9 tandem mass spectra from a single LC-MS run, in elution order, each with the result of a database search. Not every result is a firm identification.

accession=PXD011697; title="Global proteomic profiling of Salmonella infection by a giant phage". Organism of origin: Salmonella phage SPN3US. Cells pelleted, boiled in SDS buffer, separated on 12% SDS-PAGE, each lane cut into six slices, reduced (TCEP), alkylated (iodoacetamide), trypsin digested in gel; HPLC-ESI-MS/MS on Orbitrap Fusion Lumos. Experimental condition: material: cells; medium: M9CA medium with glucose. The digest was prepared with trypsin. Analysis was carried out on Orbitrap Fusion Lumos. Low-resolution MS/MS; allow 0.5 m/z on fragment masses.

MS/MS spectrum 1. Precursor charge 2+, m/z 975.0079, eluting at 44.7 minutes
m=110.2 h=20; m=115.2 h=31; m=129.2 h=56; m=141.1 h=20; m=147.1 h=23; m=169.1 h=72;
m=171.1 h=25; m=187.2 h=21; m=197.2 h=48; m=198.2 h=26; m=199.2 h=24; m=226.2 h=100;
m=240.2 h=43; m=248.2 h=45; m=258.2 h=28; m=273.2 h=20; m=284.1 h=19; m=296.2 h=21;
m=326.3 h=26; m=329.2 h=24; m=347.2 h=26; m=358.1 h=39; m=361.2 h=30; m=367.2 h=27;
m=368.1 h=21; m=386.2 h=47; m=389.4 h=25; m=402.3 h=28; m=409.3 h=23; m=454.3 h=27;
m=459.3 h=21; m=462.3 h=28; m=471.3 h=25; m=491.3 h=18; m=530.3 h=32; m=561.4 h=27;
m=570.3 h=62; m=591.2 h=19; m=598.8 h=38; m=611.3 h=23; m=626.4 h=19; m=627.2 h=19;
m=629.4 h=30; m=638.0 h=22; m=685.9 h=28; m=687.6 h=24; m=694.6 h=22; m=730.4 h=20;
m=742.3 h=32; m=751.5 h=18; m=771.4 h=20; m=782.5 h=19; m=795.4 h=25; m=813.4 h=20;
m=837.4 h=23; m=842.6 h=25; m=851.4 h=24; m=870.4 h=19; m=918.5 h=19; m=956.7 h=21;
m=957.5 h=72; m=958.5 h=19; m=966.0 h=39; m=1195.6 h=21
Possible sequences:
1. ISGAGIQESH[Carbamidomethyl]VHDVTITK - 0.50
2. ISGAGIQESHVH[Carbamidomethyl]DVTITK - 0.15
3. ISGAGIQE[Carbamidomethyl]SHVHDVTITK - 0.05
4. anything else - 0.30
Too few site-determining ions to place the modification firmly.
Neutral mass: 1948.001 Da
Assigned peaks (top candidate): 110.2 imm(H), 129.2 y_1-H2O, 147.1 y_1, 240.2 b_3-H2O, 248.2 y_2, 258.2 b_3, 329.2 b_4, 361.2 y_3, 386.2 b_5, 462.3 y_4, 471.3 a_6, 561.4 y_5, 782.5 y_13++, 795.4 y_7-H2O, 813.4 y_7, 851.4 b_16++, 918.5 y_17++, 966.0 parent-H2O++

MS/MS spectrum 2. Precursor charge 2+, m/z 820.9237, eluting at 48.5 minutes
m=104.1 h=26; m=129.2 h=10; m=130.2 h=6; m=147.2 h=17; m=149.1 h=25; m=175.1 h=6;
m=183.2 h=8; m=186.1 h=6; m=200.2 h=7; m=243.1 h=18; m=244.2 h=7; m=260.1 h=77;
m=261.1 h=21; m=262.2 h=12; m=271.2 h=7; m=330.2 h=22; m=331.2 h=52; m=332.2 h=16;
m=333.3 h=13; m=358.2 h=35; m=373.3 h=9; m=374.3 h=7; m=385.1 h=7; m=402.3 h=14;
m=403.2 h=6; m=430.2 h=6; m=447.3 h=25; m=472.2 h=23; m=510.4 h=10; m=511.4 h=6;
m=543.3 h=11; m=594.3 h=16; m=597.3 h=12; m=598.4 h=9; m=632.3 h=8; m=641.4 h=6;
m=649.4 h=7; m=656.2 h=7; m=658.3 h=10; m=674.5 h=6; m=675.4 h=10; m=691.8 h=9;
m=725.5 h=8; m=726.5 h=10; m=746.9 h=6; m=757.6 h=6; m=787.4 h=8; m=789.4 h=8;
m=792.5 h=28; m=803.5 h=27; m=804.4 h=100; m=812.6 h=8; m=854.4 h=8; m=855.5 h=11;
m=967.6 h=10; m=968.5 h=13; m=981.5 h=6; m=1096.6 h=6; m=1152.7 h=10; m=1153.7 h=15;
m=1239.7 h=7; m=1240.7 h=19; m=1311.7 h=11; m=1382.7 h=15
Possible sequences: none found
Neutral mass: 1639.833 Da

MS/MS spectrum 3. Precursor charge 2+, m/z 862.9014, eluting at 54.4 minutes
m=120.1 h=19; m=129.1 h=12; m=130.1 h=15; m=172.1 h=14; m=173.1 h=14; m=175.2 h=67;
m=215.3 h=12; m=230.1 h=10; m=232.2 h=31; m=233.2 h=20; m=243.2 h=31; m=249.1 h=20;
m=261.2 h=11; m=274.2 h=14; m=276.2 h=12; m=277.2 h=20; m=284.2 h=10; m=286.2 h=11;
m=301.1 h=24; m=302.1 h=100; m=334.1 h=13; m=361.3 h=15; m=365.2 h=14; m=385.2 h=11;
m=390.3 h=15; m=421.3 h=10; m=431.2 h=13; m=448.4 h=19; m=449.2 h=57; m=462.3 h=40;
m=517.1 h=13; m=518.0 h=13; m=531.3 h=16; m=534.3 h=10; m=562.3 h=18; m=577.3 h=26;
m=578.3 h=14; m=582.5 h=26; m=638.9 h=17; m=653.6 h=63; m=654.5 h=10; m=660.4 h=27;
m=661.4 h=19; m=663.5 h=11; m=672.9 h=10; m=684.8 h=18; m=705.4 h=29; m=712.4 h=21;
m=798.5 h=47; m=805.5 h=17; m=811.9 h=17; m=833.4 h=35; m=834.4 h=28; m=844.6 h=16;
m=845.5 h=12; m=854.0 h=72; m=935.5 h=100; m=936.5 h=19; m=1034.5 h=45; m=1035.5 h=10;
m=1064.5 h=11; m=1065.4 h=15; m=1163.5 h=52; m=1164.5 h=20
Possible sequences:
1. N[Deamidated]GEFIEVTEKDTEGR - 0.98
Formula: C72H113N19O30; Precursor mass error: -1.1 ppm; Neutral mass: 1723.788 Da
Assigned peaks: 120.1 imm(F), 173.1 b_2, 175.2 y_1, 232.2 y_2, 274.2 a_3, 302.1 b_3, 361.3 y_3, 421.3 a_4, 431.2 b_4-H2O, 449.2 b_4, 462.3 y_4, 534.3 a_5, 562.3 b_5, 577.3 y_5, 582.5 y_10++, 638.9 y_11++, 705.4 y_6, 712.4 y_12++, 805.5 y_14++, 834.4 y_7, 854.0 parent-H2O++, 935.5 y_8, 936.5 y_8 isotope, 1034.5 y_9, 1035.5 y_9 isotope, 1163.5 y_10, 1164.5 y_10 isotope

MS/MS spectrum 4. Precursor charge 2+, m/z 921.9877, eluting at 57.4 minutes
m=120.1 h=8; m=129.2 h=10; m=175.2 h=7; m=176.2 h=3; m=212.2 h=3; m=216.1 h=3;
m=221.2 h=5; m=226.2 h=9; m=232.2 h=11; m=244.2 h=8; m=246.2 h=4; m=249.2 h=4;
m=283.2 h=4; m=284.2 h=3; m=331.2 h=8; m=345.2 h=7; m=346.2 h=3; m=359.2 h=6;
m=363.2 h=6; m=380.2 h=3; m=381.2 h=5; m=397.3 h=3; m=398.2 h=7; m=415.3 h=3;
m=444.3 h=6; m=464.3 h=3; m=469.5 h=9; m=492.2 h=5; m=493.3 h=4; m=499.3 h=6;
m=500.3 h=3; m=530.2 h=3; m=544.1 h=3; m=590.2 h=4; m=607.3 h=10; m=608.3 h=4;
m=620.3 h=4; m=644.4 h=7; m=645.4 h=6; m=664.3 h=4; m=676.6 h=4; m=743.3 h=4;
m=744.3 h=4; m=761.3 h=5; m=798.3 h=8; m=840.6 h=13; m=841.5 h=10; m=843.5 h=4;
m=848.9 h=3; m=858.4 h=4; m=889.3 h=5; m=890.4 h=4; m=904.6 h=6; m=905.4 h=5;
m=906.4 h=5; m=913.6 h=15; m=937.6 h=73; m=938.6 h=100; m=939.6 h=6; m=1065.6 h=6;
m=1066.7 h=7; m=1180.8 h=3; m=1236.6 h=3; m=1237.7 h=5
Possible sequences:
1. FTNEN[Deamidated]GNKPPVSLIVGR - 0.90
Formula: C81H131N23O26; Precursor mass error: -1.5 ppm; Neutral mass: 1841.961 Da
Assigned peaks: 175.2 y_1, 221.2 a_2, 232.2 y_2, 249.2 b_2, 331.2 y_3, 345.2 b_3-H2O, 363.2 b_3, 444.3 y_4, 464.3 a_4, 469.5 y_9++, 492.2 b_4, 590.2 b_5-NH3, 607.3 b_5, 608.3 b_5 isotope, 644.4 y_6, 664.3 b_6, 761.3 b_7-NH3, 798.3 y_15++, 840.6 y_8, 889.3 b_8-NH3, 937.6 y_9, 1065.6 y_10

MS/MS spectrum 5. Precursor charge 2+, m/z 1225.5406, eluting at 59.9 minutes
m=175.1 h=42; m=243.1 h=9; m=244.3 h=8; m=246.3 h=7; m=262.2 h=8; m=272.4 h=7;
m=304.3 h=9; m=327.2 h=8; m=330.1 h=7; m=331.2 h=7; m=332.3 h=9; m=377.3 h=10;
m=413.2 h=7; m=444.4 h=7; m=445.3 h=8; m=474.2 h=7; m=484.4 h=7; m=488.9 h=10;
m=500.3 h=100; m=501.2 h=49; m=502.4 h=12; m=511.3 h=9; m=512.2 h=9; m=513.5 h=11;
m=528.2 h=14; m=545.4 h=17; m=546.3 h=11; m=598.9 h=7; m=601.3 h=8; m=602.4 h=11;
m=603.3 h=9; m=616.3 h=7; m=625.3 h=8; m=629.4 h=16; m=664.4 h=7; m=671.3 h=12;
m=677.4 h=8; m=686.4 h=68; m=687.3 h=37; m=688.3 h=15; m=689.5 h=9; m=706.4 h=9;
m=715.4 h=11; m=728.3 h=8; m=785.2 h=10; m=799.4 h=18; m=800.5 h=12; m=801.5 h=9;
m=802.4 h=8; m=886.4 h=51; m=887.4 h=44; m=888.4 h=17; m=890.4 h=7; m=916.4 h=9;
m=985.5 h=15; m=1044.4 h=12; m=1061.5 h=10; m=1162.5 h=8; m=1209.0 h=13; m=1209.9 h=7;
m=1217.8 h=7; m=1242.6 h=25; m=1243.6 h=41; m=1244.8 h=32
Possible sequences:
1. SNQN[Deamidated]TC[Carbamidomethyl]INQM[Oxidation]PC[Carbamidomethyl]VSLGEPVER - 0.20
2. SN[Deamidated]QNTC[Carbamidomethyl]INQM[Oxidation]PC[Carbamidomethyl]VSLGEPVER - 0.10
3. anything else - 0.70
Too few site-determining ions to place the modification firmly.
Neutral mass: 2449.067 Da
Assigned peaks (top candidate): 175.1 y_1, 304.3 y_2, 330.1 b_3, 445.3 b_4, 500.3 y_4, 528.2 b_5-H2O, 546.3 b_5, 629.4 y_5, 686.4 y_6, 687.3 y_6 isotope, 799.4 y_7, 886.4 y_8, 916.4 b_8-NH3, 985.5 y_9, 1044.4 b_9-NH3, 1061.5 b_9, 1242.6 y_11

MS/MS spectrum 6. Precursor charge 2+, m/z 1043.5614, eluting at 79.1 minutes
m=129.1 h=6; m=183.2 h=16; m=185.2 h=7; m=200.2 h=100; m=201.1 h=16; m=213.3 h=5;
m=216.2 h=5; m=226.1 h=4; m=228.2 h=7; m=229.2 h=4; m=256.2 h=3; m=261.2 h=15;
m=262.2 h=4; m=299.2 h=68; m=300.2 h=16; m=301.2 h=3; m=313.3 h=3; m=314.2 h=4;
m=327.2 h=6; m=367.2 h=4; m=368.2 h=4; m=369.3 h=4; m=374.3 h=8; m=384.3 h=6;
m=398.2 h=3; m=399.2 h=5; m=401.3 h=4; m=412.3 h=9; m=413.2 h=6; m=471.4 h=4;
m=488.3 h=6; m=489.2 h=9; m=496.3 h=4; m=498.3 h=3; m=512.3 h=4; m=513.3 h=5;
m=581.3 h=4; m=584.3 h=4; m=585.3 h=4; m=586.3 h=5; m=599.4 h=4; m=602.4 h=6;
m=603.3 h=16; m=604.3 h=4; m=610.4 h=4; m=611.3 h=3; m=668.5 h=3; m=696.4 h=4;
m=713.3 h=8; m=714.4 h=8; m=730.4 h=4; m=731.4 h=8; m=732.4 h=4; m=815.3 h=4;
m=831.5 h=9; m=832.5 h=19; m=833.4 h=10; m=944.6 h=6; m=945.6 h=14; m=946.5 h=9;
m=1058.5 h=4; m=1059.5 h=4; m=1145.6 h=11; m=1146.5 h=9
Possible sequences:
1. AQVINTNSLSLLTQNN[Deamidated]LNK - 0.45
2. AQVINTNSLSLLTQN[Deamidated]NLNK - 0.35
3. AQVINTNSLSLLTQ[Deamidated]NNLNK - 0.10
Too few site-determining ions to place the modification firmly.
Neutral mass: 2085.108 Da
Assigned peaks (top candidate): 129.1 y_1-H2O, 183.2 b_2-NH3, 200.2 b_2, 261.2 y_2, 299.2 b_3, 374.3 y_3, 384.3 a_4, 412.3 b_4, 471.4 y_4-H2O, 489.2 y_4, 498.3 a_5, 586.3 y_5-NH3, 599.4 a_6, 603.3 y_5, 604.3 y_5 isotope, 610.4 b_6-NH3, 714.4 y_6-NH3, 730.4 y_13++, 731.4 y_6, 732.4 y_6 isotope, 832.5 y_7, 833.4 y_7 isotope, 945.6 y_8, 946.5 y_8 isotope, 1058.5 y_9, 1145.6 y_10, 1146.5 y_10 isotope

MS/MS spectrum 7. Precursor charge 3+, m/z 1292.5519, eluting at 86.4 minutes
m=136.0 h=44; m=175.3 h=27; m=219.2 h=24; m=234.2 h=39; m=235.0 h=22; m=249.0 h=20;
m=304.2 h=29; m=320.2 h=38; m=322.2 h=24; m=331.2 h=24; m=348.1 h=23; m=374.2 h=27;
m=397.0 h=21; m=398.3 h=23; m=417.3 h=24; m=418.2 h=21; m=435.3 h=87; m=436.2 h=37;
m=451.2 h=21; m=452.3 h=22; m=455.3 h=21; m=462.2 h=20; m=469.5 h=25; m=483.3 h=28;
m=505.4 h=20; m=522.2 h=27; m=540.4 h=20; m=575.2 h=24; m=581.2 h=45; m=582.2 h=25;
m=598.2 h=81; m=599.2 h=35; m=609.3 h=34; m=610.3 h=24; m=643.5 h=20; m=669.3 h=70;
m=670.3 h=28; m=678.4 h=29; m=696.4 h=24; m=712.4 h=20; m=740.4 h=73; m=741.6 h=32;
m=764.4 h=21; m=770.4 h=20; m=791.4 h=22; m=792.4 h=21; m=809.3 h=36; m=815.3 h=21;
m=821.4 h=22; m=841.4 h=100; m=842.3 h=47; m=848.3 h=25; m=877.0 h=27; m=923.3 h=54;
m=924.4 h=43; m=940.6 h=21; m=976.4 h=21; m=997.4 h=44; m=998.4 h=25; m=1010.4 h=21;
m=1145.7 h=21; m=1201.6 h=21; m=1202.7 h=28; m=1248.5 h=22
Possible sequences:
1. NQDNHSINSQN[Deamidated]GDGVGYTM[Oxidation]AYEFDGFGVTAAYSNSK - 0.65
2. NQDNHSINSQNGDGVGYTM[Oxidation]AYEFDGFGVTAAYSNSK picked at isotope +1 - 0.15
3. NQDNHSINSQ[Deamidated]NGDGVGYTM[Oxidation]AYEFDGFGVTAAYSNSK - 0.05
4. anything else - 0.15
Neutral mass: 3874.634 Da
Assigned peaks (top candidate): 136.0 imm(Y), 234.2 y_2, 331.2 y_3-NH3, 348.1 y_3, 417.3 y_4-H2O, 435.3 y_4, 462.2 b_8++, 598.2 y_5, 599.2 y_5 isotope, 609.3 b_5, 669.3 y_6, 670.3 y_6 isotope, 696.4 b_6, 740.4 y_7, 741.6 y_7 isotope, 791.4 b_15++ or b_7-H2O, 809.3 b_7, 841.4 y_8, 842.3 y_8 isotope, 923.3 b_8, 940.6 y_9, 997.4 y_10, 998.4 y_10 isotope, 1010.4 b_9, 1201.6 y_12

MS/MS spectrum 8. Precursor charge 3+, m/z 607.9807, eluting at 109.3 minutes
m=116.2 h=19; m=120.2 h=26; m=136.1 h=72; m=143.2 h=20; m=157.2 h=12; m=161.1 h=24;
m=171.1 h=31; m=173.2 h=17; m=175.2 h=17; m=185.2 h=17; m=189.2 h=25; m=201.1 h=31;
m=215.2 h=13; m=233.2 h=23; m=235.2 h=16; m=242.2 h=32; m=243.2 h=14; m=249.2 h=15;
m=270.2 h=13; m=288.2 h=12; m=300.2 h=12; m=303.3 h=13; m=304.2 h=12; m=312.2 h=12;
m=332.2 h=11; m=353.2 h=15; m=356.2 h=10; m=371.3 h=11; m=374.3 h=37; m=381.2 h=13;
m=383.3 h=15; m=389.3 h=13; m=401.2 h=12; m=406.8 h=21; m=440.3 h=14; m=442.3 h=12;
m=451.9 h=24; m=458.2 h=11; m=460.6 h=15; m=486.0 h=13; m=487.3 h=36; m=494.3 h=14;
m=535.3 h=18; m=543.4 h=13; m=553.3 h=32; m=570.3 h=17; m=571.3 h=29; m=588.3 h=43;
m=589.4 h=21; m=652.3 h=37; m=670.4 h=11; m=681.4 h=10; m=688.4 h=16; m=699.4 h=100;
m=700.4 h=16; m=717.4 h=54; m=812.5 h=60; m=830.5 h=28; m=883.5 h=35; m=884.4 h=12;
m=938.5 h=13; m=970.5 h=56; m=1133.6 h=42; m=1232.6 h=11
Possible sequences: unassigned
Neutral mass: 1820.920 Da

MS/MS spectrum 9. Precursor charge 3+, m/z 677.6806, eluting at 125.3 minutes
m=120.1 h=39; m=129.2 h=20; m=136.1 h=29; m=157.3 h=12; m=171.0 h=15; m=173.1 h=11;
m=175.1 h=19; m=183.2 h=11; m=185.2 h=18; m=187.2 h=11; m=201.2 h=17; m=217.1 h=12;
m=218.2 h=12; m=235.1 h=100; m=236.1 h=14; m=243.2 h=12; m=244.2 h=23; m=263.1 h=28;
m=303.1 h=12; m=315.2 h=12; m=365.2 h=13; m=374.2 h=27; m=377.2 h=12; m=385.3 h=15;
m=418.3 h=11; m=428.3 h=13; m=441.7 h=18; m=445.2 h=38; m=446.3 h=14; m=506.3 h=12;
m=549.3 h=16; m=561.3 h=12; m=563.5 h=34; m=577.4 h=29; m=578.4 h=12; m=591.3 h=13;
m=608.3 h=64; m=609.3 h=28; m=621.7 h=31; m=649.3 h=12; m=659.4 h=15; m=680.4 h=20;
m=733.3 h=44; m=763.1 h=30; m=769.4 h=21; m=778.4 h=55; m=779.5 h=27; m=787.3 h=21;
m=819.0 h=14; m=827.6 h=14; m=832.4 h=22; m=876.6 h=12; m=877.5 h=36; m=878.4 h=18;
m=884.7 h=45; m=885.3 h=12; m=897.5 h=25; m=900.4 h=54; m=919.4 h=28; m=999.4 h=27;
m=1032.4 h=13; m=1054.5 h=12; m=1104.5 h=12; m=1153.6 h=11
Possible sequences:
1. DFNEALVHQVVVAYAAGAR picked at isotope +1 - 0.50
2. DFN[Deamidated]EALVHQVVVAYAAGAR - 0.10
3. DFNEALVHQ[Deamidated]VVVAYAAGAR - 0.10
4. anything else - 0.30
Neutral mass: 2030.020 Da (M+1 peak)
Assigned peaks (top candidate): 120.1 imm(F), 136.1 imm(Y), 175.1 y_1, 235.1 a_2, 263.1 b_2, 303.1 y_3, 374.2 y_4, 377.2 b_3, 445.2 y_5, 446.3 y_5 isotope, 577.4 b_10++, 591.3 y_6-NH3, 608.3 y_6, 609.3 y_6 isotope, 621.7 y_12++, 763.1 y_15++, 778.4 y_8, 779.5 y_8 isotope, 827.6 y_16++, 877.5 y_9, 878.4 y_9 isotope, 884.7 y_17++, 1054.5 b_9, 1104.5 y_11, 1153.6 b_10